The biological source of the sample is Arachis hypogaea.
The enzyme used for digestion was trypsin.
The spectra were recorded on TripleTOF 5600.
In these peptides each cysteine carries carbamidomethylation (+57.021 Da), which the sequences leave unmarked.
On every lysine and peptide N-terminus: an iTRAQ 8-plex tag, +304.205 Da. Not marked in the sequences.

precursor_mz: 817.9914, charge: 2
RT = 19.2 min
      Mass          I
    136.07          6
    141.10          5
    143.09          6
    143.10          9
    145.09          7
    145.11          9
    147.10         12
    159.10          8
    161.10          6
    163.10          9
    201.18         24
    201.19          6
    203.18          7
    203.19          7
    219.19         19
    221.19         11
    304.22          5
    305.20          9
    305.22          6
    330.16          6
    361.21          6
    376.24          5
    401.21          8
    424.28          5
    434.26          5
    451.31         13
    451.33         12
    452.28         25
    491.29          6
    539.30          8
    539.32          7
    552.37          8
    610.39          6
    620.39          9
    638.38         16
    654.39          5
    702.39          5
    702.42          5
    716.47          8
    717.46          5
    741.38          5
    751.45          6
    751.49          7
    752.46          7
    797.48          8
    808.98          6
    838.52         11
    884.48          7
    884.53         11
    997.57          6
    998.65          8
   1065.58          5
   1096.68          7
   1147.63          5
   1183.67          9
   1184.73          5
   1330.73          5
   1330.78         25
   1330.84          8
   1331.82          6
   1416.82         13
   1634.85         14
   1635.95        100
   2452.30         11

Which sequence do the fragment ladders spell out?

The neutral mass calculated from the precursor m/z 817.9914 and charge 2+ is 1633.968 Da.

y ions read from the C-terminal end; the starting point is water plus a proton (19.018):
y1 451.33: +432.31 = K(+304.21)
y2 552.37: +101.04 = T
y? 797.48: +245.11 = unidentified residues
Remaining mass between the last y ion and MH+: 837.50 = unidentified residues

b series, read from the N-terminus, beginning at a proton (1.007):
b1 452.28: +451.27 = F with the terminal +304.21
b2 539.30: +87.02 = S
b3 638.38: +99.08 = V
b4 751.45: +113.07 = L/I

Between the cleavages of b 751.45 and y 797.48, by the precursor mass: 87.05 = S

The steps fix FSVLS[245.11]TK, where a mass stands for residues that they leave open. I and L are not distinguished.

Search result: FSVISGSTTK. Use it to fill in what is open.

- GST: calculated 245.101, observed 245.11
Peptide mass: 1633.950 Da (calculated).

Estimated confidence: 0.99
Fragment matches: b1 at 452.28; b3 at 638.38; y1 at 451.33; y9 at 1183.67; b2 at 539.30; y2 at 552.37; y5 at 797.48; y6 at 884.48; y7 at 997.57; precursor-H2O²⁺ at 808.98; a3 at 610.39; b4 at 751.45; a1 at 424.28; b8-H2O at 1065.58